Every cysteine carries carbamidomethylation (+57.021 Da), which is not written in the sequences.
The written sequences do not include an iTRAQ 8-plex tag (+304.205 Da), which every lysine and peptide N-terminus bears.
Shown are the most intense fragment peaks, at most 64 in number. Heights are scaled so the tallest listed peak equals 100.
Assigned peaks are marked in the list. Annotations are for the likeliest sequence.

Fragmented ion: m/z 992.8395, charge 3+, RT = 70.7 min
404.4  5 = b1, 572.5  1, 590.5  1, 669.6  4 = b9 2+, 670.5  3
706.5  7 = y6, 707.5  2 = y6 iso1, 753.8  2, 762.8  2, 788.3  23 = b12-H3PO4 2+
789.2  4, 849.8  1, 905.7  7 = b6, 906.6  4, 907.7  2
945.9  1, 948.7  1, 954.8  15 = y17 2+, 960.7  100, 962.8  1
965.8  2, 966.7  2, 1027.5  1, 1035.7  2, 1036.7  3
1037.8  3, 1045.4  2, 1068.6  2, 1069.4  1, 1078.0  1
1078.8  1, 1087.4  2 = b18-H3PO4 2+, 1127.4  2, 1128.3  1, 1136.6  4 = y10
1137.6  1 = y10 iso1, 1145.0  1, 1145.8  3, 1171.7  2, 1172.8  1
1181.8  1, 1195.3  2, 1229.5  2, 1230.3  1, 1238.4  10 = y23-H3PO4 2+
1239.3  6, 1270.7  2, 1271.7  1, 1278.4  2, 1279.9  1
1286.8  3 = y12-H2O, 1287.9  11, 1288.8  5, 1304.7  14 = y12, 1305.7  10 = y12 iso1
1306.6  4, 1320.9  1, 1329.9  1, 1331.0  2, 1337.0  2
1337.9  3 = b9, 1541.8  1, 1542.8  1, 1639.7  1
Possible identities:
#1 VSVTVDYIRPAS(ph)PATETVPAFSER (prob. 0.98)
Elemental formula: C122[13C]7H207N33[15N]O44P
Precursor error: +0.6 ppm
Source protein: Staphylococcal nuclease domain-containing protein 1 (Snd1, Q66X93)
Residues the ladder does not order: S2-D6, I8-R9, P10-S12, P13-A14, T15-V18, P19-R24

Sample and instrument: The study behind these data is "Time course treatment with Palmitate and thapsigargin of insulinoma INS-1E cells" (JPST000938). The sample material stems from Rattus rattus. The sample: material: INS-1E insulinoma cells; strain: INS-1E. Enzyme: trypsin. Instrument used: LTQ Orbitrap Velos. Fragmentation used: CID. Expect fragment mass errors of up to 0.5 m/z.